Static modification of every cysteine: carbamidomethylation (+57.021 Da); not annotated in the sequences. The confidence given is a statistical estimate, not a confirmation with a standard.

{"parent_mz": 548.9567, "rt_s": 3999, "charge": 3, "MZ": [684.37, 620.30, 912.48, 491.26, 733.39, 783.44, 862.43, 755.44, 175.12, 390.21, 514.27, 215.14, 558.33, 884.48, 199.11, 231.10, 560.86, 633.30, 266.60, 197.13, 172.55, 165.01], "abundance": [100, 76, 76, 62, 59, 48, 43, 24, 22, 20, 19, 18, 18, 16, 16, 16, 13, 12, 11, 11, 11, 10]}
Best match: RIDELGVELETSQR
Chance of being right: 99%
Not ruled out: none in contention
Modified residues: none | Molecular formula: C68H117N21O26 | Explained intensity: 83% | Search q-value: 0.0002 | Measured neutral mass: 1643.848 Da | Residues whose order the peaks leave open: R1-E4, L5-G6, S12-Q13
Identified fragments: 175.12 -> y1, 390.21 -> y3, 491.26 -> y4, 620.30 -> y5, 733.39 -> y6, 862.43 -> y7, 514.27 -> b4, 684.37 -> b6, 783.44 -> b7, 912.48 -> b8, 755.44 -> a7, 884.48 -> a8, 231.10 -> int. ET

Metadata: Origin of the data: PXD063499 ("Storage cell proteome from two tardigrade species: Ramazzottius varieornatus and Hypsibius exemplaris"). Species listed for the study: Ramazzottius varieornatus and Hypsibius exemplaris. Recorded for this sample: material: storage cells; treatment: starved 48 h. Proteins were proteolysed with trypsin. Recorded with HCD fragmentation (instrument: Orbitrap Exploris 480).